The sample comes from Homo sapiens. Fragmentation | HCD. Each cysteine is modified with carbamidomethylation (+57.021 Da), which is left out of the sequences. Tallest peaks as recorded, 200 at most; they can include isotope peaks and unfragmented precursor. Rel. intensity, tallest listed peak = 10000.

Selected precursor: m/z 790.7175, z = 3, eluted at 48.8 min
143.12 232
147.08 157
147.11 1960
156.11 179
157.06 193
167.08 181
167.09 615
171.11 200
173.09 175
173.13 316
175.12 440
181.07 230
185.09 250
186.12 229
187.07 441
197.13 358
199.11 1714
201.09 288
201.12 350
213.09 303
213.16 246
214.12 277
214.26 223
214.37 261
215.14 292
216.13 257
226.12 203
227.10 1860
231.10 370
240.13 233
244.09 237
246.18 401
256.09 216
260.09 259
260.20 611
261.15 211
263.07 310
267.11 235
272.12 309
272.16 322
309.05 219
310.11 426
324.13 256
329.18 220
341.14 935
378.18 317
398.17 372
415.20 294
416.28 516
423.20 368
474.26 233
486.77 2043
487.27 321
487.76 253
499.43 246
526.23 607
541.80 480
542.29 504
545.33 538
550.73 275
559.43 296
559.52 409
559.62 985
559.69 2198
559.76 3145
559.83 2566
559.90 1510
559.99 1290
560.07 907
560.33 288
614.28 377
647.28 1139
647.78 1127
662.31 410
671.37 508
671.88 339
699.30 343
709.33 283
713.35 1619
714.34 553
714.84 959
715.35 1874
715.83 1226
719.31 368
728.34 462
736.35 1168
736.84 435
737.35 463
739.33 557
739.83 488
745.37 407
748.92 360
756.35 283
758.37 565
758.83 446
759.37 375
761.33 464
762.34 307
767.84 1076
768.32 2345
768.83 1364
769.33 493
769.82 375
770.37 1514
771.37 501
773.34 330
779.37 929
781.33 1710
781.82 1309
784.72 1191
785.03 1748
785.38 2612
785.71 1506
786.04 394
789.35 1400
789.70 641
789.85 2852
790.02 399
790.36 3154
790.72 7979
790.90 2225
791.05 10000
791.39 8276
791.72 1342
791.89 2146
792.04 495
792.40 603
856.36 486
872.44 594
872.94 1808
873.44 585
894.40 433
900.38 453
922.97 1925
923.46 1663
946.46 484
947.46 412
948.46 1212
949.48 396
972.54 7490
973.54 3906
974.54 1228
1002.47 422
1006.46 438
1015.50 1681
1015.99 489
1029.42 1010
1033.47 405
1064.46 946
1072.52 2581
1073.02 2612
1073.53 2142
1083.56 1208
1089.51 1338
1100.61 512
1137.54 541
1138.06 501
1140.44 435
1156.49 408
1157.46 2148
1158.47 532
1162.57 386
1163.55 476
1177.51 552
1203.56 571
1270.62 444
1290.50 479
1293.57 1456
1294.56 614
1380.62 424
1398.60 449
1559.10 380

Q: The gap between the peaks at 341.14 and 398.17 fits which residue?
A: The gap equals 57.03 and corresponds to glycine (G), which has a residue mass of 57.02.

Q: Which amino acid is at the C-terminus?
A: Residue: lysine (K).

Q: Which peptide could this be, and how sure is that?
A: PENGQTSGEEAGLQPSKDEGVLK, confident, 99%

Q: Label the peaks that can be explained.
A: y1 = 147.11; a2 = 199.11; b2 = 227.10; y2 = 260.20; b3 = 341.14; b4 = 398.17; y4 = 416.28; y9²⁺ = 486.77; b5 = 526.23; y10-H2O²⁺ = 541.80; y10-NH3²⁺ = 542.29; y5 = 545.33; y13²⁺ = 671.37; y21³⁺ = 715.35; y22³⁺ = 758.37; prec-H2O³⁺ = 784.72; prec-NH3³⁺ = 785.03; prec³⁺ = 790.72; prec³⁺ M+1 = 791.05; prec³⁺ M+2 = 791.39; prec³⁺ M+3 = 791.72; y17²⁺ = 872.44; b9 = 900.38; y18²⁺ = 922.97; y9 = 972.54; y9 M+1 = 973.54; y9 M+2 = 974.54; b20²⁺ = 1006.46; y20²⁺ = 1015.50; y20²⁺ M+1 = 1015.99; b10 = 1029.42; y21²⁺ = 1072.52; y21²⁺ M+1 = 1073.02; y21²⁺ M+2 = 1073.53; y10-NH3 = 1083.56; y10 = 1100.61; b12-NH3 = 1140.44; b12 = 1157.46; b12 M+1 = 1158.47; b14-H2O = 1380.62; b14 = 1398.60